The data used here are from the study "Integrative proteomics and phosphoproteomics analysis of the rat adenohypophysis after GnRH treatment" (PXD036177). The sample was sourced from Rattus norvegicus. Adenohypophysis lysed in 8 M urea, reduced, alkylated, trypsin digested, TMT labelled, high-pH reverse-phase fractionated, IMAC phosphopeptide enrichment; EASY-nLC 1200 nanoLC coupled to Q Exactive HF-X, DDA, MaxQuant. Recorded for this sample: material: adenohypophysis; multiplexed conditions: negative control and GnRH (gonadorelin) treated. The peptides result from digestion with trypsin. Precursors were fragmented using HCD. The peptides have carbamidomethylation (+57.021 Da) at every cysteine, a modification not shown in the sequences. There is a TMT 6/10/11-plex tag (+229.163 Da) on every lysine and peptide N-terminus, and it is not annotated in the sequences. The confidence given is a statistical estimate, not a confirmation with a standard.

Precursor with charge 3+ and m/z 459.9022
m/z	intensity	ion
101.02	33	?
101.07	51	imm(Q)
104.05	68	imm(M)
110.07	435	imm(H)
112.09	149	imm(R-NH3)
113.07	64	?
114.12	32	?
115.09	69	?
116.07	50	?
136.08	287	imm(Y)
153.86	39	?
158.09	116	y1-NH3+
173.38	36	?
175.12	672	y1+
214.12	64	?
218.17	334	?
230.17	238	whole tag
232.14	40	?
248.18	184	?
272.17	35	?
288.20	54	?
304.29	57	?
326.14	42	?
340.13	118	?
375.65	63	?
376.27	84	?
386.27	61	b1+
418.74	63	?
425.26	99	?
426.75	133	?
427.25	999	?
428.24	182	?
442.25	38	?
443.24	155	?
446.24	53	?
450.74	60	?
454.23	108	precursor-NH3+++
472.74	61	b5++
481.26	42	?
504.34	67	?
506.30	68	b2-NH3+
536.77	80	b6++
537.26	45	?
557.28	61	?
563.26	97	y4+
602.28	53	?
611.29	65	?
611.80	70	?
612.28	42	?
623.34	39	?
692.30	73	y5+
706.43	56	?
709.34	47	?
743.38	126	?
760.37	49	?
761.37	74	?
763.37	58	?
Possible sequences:
#1 RHYEEQMR (confidence 0.99)
PTMs: only the fixed ones
Chemical formula: C55[13C]4H93N18[15N]O17S
Monoisotopic mass: 1376.6822 Da
Precursor error: +1.9 ppm
Matched intensity: 39%
Bond coverage: 6 of 7